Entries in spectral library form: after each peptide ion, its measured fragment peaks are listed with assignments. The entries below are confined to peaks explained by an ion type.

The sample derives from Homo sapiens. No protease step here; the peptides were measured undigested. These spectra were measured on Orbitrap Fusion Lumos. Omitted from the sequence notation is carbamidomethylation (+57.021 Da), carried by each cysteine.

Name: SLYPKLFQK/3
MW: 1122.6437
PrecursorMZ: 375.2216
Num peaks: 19
120.080 101 F immonium
130.086 82 y1-NH3
136.076 527 Y immonium
147.112 161 y1
173.128 719 a2
201.123 80 b2
226.155 129 int PK
257.160 42 y2-H2O
258.144 56 y2-NH3
275.171 34 y2
276.133 58 int FQ
339.239 40 int PKL
372.228 40 y6-NH3++
389.218 48 int YPK
422.238 108 y3
535.322 194 y4
663.420 190 y5
760.471 999 y6
923.531 180 y7
Certainty: very high